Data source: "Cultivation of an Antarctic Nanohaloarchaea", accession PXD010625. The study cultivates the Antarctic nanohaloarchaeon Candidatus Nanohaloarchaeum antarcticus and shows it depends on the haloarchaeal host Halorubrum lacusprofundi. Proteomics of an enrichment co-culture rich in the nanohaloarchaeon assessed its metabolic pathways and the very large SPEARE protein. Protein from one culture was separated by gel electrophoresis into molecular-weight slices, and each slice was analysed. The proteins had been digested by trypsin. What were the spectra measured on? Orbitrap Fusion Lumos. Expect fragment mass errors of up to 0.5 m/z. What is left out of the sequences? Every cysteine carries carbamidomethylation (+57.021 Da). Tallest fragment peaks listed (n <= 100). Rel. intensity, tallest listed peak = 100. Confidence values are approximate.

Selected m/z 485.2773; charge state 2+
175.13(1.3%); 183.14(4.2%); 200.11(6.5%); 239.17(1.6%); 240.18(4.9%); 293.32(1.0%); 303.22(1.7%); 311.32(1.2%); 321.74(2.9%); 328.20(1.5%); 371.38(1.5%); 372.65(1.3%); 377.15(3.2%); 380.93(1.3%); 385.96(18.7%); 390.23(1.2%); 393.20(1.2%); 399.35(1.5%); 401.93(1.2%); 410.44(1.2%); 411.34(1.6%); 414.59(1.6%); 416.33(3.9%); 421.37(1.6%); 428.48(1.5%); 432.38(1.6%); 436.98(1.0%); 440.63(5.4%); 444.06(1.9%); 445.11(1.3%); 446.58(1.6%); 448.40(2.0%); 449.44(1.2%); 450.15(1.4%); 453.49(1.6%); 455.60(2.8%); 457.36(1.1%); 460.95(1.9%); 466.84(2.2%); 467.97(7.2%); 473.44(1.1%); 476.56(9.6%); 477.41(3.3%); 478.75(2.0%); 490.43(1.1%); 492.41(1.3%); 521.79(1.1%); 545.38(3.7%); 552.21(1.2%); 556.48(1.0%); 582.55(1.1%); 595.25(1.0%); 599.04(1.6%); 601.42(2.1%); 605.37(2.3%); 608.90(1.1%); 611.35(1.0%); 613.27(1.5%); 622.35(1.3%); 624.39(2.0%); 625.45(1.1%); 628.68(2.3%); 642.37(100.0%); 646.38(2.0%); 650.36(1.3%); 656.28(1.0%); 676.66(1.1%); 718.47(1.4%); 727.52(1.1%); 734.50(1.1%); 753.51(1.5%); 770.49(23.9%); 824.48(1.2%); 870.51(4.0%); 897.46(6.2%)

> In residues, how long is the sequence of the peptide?
9 residues long.

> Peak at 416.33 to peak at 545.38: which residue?
Gap 129.05: glutamate (E), residue mass 129.04.

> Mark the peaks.
y6: 642.37
y7: 770.49
y7^2: 385.96
precursor-H2O^2: 476.56
b2: 200.11
b2-NH3: 183.14
y4: 416.33
y5: 545.38
y6^2: 321.74
y6-H2O: 624.39
y6-H2O isotope: 625.45

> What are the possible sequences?
AQKPELAGR
How sure: 0.99

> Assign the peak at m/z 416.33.
The peak at m/z 416.33 is y4: the last 4 residues (LAGR), charge 1+.

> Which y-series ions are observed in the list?
y4, y5, y6 and y7.